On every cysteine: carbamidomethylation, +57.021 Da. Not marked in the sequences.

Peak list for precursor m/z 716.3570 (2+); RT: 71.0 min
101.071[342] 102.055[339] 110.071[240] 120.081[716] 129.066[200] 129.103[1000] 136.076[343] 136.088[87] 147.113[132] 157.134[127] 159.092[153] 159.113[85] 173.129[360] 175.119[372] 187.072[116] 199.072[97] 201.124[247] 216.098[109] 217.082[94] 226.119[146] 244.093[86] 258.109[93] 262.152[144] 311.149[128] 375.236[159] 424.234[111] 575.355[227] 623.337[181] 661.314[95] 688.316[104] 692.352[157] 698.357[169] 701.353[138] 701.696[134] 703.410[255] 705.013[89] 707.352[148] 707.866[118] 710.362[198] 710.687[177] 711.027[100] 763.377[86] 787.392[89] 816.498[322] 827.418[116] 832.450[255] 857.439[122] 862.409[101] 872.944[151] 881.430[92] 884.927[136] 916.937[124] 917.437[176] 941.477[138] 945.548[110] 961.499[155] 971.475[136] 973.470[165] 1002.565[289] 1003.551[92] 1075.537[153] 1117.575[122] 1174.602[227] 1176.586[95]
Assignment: AGEGDGELQSILSR
Est. probability: 0.99
Formula: C58H98N18O24 | Theoretical neutral mass: 1430.7001 Da | Share of listed intensity explained: 29% | Backbone bonds with an ion: 11 of 13 | Observed mass: 1430.699 Da
Explained peaks: [(101.071, "a2"), (102.055, "imm E"), (129.066, "b2"), (175.119, "y1"), (244.093, "internal-GEG"), (258.109, "b3"), (262.152, "y2"), (375.236, "y3"), (575.355, "y5"), (703.410, "y6"), (707.352, "precursor-H2O++"), (816.498, "y7"), (945.548, "y8"), (1002.565, "y9"), (1117.575, "y10"), (1174.602, "y11")]

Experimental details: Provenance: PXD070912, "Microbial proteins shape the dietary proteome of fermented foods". Experimental condition: material: tempeh; extract: SDS lysate, S-Trap tryptic peptides. Proteins were cut into peptides with trypsin. The peptide ions were fragmented by HCD; the mass spectrometer was Orbitrap Exploris 480.